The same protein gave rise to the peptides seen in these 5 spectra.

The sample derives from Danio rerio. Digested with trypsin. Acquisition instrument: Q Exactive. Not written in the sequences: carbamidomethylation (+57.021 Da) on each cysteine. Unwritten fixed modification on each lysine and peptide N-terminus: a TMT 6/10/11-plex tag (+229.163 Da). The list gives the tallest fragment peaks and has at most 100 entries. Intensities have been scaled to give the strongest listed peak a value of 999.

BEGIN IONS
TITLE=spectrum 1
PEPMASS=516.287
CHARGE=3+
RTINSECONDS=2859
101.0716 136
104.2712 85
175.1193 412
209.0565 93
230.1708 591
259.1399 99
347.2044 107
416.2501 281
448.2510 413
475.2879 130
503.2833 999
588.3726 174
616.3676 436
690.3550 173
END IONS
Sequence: WSLLQNQTATR, probability 99%
Matched peaks: 101.07 Q immonium | 175.12 y1 | 230.17 intact tag | 259.14 y2-NH3 | 347.20 y3 | 416.25 b1 | 448.25 y4 | 475.29 a2 | 503.28 b2 | 588.37 a3 | 616.37 b3 | 690.36 y6

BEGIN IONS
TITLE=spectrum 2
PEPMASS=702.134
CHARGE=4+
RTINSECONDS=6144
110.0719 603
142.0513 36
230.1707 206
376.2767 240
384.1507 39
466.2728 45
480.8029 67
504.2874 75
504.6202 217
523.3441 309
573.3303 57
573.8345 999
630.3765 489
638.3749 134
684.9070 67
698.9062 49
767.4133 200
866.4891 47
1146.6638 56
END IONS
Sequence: MKLEADLHNMQGLVEDFK, probability 99%
Matched peaks: 110.07 H immonium | 230.17 intact tag | 376.28 y1 | 466.27 b8+++ | 480.80 b4++ | 504.29 b9+++ | 523.34 y2 | 573.83 b6++ | 630.38 b7++ | 638.37 y3 | 698.91 b8++ | 767.41 y4 | 866.49 y5 | 1146.66 b6

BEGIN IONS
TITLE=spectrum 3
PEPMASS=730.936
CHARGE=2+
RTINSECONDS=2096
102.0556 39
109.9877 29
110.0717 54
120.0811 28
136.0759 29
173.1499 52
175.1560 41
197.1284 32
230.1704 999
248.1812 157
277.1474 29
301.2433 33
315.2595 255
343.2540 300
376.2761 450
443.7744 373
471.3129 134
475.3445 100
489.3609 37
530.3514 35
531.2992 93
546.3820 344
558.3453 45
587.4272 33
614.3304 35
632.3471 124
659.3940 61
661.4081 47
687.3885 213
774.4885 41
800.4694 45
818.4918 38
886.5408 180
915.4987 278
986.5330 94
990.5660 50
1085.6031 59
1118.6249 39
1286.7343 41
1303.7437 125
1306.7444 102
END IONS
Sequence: LQSEIDAVK, probability 99%
Matched peaks: 102.06 E immonium | 230.17 intact tag | 315.26 a1 | 343.25 b1 | 376.28 y1 | 471.31 b2 | 475.34 y2 | 530.35 a3 | 546.38 y3 | 558.35 b3 | 659.39 a4 | 661.41 y4 | 687.39 b4 | 774.49 y5 | 800.47 b5 | 915.50 b6 | 986.53 b7 | 990.57 y7 | 1085.60 b8 | 1118.62 y8

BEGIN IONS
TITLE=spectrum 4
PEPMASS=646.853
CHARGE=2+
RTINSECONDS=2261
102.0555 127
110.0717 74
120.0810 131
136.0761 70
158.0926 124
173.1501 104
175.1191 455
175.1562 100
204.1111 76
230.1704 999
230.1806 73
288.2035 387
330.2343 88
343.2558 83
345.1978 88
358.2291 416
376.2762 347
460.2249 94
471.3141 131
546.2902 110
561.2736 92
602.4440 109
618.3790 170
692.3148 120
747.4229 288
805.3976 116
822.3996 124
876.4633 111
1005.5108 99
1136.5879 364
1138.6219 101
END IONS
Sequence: QIFEEEIR, probability 99%
Matched peaks: 102.06 E immonium | 120.08 F immonium | 158.09 y1-NH3 | 175.12 y1 | 230.17 intact tag | 288.20 y2 | 330.23 a1 | 358.23 b1 | 471.31 b2 | 546.29 y4 | 618.38 b3 | 747.42 b4 | 822.40 y6 | 876.46 b5 | 1005.51 b6

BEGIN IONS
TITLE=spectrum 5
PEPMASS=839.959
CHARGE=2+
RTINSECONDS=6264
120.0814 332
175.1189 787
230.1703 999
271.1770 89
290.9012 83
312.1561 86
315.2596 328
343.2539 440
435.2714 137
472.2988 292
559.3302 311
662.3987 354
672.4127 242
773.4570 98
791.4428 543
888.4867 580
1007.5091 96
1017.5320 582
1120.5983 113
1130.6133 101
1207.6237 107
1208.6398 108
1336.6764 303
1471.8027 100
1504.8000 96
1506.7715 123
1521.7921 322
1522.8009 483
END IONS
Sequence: LESLTDEINFLR, probability 99%
Matched peaks: 120.08 F immonium | 175.12 y1 | 230.17 intact tag | 271.18 y2-NH3 | 315.26 a1 | 343.25 b1 | 435.27 y3 | 472.30 b2 | 559.33 b3 | 662.40 y5 | 672.41 b4 | 773.46 b5 | 791.44 y6 | 888.49 b6 | 1007.51 y8 | 1017.53 b7 | 1120.60 y9 | 1130.61 b8 | 1207.62 y10 | 1336.68 y11 | 1504.80 b11

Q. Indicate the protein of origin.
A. Keratin, type II cytoskeletal 8 (krt8, Q6NWF6).

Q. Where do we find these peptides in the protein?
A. WSLLQNQTATR (147-157), MKLEADLHNMQGLVEDFK (183-200), LESLTDEINFLR (238-249), QIFEEEIR (250-257), LQSEIDAVK (341-349).

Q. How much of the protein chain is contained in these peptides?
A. 58 of 520 residues, which is 11%.